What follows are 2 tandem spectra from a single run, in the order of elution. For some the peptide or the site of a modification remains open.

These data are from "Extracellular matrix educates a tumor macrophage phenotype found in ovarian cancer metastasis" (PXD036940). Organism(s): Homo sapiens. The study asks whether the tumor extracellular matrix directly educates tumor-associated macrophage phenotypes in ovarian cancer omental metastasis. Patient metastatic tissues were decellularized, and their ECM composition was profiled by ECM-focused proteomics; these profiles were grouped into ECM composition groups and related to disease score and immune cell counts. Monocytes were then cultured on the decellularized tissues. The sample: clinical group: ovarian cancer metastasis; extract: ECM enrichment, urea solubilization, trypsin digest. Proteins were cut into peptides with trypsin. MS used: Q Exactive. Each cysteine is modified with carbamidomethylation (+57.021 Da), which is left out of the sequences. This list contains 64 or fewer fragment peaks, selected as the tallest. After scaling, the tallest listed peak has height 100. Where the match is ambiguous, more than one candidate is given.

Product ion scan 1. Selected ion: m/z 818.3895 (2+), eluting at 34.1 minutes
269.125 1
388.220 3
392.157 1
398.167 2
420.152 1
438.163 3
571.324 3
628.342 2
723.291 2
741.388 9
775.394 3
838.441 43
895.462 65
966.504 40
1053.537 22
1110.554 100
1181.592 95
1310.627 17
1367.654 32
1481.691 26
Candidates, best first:
1. GPNGEAGSAGPP[Oxidation]GP[Oxidation]P[Oxidation]GLR: 0.75
Measured neutral mass: 1634.764 Da
Assigned peaks: 571.324 (y5), 628.342 (y6 +G), 741.388 (y7 +P[Oxidation]), 838.441 (y8 +P), 895.462 (y9 +G), 966.504 (y10 +A), 1053.537 (y11 +S), 1110.554 (y12 +G), 1181.592 (y13 +A), 1310.627 (y14 +E), 1367.654 (y15 +G), 1481.691 (y16 +N), 269.125 (b3 +GPN), 438.163 (b5-NH3), 398.167 (internal PNGE)

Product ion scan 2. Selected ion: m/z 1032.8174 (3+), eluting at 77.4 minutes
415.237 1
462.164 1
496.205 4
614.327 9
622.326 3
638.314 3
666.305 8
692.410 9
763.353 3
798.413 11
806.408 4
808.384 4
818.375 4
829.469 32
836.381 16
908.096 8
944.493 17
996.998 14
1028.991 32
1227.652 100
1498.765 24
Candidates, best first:
1. GFP[Oxidation]GP[Oxidation]P[Oxidation]GPDGLP[Oxidation]GSM[Oxidation]GPP[Oxidation]GTPSVDHGFLVTR: 0.15
2. GFP[Oxidation]GPP[Oxidation]GP[Oxidation]DGLP[Oxidation]GSM[Oxidation]GPP[Oxidation]GTPSVDHGFLVTR: 0.15
3. GFP[Oxidation]GP[Oxidation]P[Oxidation]GPDGLP[Oxidation]GSMGP[Oxidation]P[Oxidation]GTPSVDHGFLVTR: 0.05
Too few site-determining ions to place the modification firmly.
Measured neutral mass: 3095.430 Da
Assigned peaks (best match): 692.410 (y6), 829.469 (y7 +H), 415.237 (y7²⁺), 944.493 (y8 +D), 1227.652 (y11 +PSV), 614.327 (y11²⁺), 1498.765 (y14 +P[Oxidation]GT), 798.413 (y15²⁺ +P), 1028.991 (y20²⁺), 996.998 (y20-CH4SO²⁺), 462.164 (internal P[Oxidation]GSM[Oxidation]G), 496.205 (internal P[Oxidation]P[Oxidation]GPD)